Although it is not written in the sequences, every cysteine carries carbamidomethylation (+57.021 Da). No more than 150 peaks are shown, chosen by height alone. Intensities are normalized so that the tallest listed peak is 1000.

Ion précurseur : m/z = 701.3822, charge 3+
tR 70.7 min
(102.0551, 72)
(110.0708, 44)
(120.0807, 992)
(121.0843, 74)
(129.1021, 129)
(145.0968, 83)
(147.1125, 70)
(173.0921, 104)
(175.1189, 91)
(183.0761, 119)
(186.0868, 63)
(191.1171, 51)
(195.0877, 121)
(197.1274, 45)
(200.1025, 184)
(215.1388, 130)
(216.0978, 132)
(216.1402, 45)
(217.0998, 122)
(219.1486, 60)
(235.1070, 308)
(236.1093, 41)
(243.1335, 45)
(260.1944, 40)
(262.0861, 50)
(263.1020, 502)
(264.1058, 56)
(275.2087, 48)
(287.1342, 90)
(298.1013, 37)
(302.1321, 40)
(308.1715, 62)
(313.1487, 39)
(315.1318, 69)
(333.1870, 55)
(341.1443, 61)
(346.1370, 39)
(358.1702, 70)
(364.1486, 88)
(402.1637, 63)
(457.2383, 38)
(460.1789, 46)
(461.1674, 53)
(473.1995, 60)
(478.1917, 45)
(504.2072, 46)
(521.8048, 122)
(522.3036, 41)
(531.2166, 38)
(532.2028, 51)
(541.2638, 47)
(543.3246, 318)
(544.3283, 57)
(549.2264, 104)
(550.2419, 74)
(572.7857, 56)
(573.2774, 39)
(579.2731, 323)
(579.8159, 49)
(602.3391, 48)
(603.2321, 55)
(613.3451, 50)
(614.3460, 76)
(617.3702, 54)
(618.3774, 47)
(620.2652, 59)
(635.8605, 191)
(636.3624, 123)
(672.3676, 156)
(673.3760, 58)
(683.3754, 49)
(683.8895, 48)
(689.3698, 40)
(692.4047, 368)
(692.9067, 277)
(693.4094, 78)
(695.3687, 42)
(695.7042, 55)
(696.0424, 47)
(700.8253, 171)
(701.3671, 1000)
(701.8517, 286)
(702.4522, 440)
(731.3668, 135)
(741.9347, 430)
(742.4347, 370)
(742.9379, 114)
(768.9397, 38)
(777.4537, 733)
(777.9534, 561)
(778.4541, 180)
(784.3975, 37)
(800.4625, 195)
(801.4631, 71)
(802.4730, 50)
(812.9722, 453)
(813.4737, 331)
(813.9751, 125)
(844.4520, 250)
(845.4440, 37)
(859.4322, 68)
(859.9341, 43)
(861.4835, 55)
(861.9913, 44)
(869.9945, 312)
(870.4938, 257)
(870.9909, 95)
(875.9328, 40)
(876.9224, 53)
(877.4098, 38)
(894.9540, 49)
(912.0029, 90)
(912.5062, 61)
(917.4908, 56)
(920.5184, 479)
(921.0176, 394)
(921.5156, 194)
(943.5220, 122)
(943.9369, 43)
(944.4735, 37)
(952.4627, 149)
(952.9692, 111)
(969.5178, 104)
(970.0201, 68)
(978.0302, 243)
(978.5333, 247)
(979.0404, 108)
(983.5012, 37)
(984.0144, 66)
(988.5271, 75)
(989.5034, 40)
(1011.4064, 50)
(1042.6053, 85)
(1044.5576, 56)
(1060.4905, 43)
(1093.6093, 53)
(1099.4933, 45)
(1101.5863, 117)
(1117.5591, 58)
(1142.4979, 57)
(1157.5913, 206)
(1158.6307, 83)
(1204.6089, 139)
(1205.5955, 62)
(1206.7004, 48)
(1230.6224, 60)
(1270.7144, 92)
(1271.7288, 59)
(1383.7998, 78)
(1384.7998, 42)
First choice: FDTNAAVLIDNKKEPIGTR
Match confidence: almost certain
Formula: C92H152N26O30
Mass error: +3.8 ppm
Explained intensity: 62%
Bonds covered: 14 of 18
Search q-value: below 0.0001
Measured neutral mass: 2101.125 Da
Stretches of unproven order: I9-D10, N11-K12, P15-I16, G17-T18
Fragment matches: 102.0551: imm. E | 120.0807: imm. F | 121.0843: imm. F+i | 175.1189: y(1) | 186.0868: internal NA | 216.0978: internal TN | 235.1070: a(2) | 236.1093: a(2)+i | 263.1020: b(2) | 264.1058: b(2)+i | 287.1342: internal TNA | 333.1870: y(3) | 346.1370: b(3)-18 | 358.1702: internal DNK | 364.1486: b(3) | 402.1637: internal DTNA | 460.1789: b(4)-18 | 461.1674: b(4)-17 | 478.1917: b(4) | 521.8048: y(9)(2+) | 522.3036: y(9)(2+)+i | 531.2166: b(5)-18 | 532.2028: b(5)-17 | 543.3246: y(5) | 544.3283: y(5)+i | 549.2264: b(5) | 603.2321: b(6)-17 | 620.2652: b(6) | 635.8605: y(11)(2+) | 636.3624: y(11)(2+)+i | 672.3676: y(6) | 673.3760: y(6)+i | 683.8895: y(12)-17(2+) | 692.4047: y(12)(2+) | 692.9067: y(12)(2+)+i | 693.4094: y(12)(2+)+2i | 695.3687: precursor-18(3+) | 695.7042: precursor-18(3+)+i | 696.0424: precursor-18(3+)+2i | 741.9347: y(13)(2+) | 742.4347: y(13)(2+)+i | 742.9379: y(13)(2+)+2i | 768.9397: y(14)-17(2+) | 777.4537: y(14)(2+) | 777.9534: y(14)(2+)+i | 778.4541: y(14)(2+)+2i | 800.4625: y(7) | 801.4631: y(7)+i | 802.4730: y(7)+2i | 812.9722: y(15)(2+) | 813.4737: y(15)(2+)+i | 813.9751: y(15)(2+)+2i | 861.4835: y(16)-17(2+) | 861.9913: y(16)-17(2+)+i | 869.9945: y(16)(2+) | 870.4938: y(16)(2+)+i | 870.9909: y(16)(2+)+2i | 912.0029: y(17)-17(2+) | 912.5062: y(17)-17(2+)+i | 920.5184: y(17)(2+) | 921.0176: y(17)(2+)+i | 921.5156: y(17)(2+)+2i | 969.5178: y(18)-17(2+) | 970.0201: y(18)-17(2+)+i | 978.0302: y(18)(2+) | 978.5333: y(18)(2+)+i | 979.0404: y(18)(2+)+2i | 1042.6053: y(9) | 1270.7144: y(11) | 1271.7288: y(11)+i | 1383.7998: y(12) | 1384.7998: y(12)+i
Looks chimeric with: AQDATNANLSEADIDALDKK (3+, m/z 701.68): 147.1125: y(1) | 200.1025: b(2) | 275.2087: y(2) | 315.1318: b(3) | 917.4908: y(8) | 988.5271: y(9) | 1204.6089: y(11)

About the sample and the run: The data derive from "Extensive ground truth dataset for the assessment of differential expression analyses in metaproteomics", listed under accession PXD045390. enzyme=trypsin. Fragmentation was carried out by HCD, with Orbitrap Exploris 480 as the instrument.